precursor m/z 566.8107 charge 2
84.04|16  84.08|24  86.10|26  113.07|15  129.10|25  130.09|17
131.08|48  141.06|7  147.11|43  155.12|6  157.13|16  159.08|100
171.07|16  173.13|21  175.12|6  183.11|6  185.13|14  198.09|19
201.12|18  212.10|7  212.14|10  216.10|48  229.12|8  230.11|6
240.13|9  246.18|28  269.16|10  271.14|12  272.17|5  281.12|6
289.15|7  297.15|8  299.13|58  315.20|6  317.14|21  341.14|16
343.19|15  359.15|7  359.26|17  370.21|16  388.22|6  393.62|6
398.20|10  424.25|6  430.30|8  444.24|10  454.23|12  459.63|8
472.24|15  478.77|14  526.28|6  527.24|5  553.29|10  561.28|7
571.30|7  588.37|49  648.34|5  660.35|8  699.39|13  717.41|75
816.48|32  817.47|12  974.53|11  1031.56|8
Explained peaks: y1 (147.11); y2 (246.18); y3 (359.26); y4 (430.30); y6 (588.37); y7 (717.41); y8 (816.48); y11 (1031.56); b2 (159.08); b3 (216.10); b4 (317.14); y1-H2O (129.10); y1-NH3 (130.09); y7-H2O (699.39); y10-H2O++ (478.77); b2-H2O (141.06); b3-H2O (198.09); b4-H2O (299.13); b5-H2O (398.20); b6-H2O (527.24); a2 (131.08); a4 (289.15); internal-AL-CO (157.13); internal-TV-CO (173.13); internal-TV-H2O (183.11); internal-AL (185.13); internal-TV (201.12); internal-GTA-H2O (212.10); internal-VE (229.12); internal-GTA (230.11); internal-GTAL (343.19); internal-EGTA (359.15); E-H2O immonium (84.04); K-NH3 immonium (84.08); L/I immonium (86.10)
Possible sequences:
1. TGGTVEGTALVK (99%)
Error: -5.9 ppm; Bonds covered: 10 of 11; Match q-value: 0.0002; Neutral mass: 1131.607 Da; Order not fixed by the main ion series: G7-T8

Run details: Species of origin: Nitrospira moscoviensis. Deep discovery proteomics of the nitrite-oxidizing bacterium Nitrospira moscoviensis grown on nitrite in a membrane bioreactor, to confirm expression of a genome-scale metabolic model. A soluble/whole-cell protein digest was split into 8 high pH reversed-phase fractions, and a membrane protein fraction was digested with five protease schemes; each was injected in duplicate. Recorded for this sample: run type: fraction series; strain: M-1; genome: NZ_CP011801.1; material: cells; medium: NOB mineral salts medium with nitrite; setting: membrane bioreactor, steady state; extract: soluble protein fraction, high pH reversed-phase fractionated; fraction: high pH fraction 2. Protease for the digest: trypsin. Spectra from Q Exactive.